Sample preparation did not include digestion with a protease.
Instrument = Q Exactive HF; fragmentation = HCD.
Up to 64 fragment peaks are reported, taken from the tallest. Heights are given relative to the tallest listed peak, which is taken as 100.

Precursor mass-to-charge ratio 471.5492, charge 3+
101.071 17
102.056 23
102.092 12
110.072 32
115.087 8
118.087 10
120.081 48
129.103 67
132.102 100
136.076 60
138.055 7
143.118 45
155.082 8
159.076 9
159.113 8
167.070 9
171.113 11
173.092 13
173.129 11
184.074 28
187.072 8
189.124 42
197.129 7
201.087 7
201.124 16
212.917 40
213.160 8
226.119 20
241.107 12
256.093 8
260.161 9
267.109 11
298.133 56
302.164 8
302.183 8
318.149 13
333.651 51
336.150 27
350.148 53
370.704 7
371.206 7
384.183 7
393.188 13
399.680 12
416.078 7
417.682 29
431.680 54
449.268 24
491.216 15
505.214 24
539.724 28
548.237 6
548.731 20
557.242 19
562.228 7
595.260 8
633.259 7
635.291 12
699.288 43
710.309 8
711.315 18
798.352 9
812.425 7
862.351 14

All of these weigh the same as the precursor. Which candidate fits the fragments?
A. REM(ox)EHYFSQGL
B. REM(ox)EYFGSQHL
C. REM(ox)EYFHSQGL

A - REM(ox)EHYFSQGL. Compare the matched b and y ions: 9 for A, 2 for B and 5 for C.

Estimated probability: 0.99
Peak assignments: 132.102 y1, 189.124 y2, 562.228 b4, 699.288 b5, 350.148 b5++, 862.351 b6, 431.680 b6++, 505.214 b7++, 548.731 b8++, 171.113 y2-H2O, 635.291 b5-CH4SO, 798.352 b6-CH4SO, 539.724 b8-H2O++, 101.071 imm Q, 102.056 imm E, 110.072 imm H, 120.081 imm F, 136.076 imm Y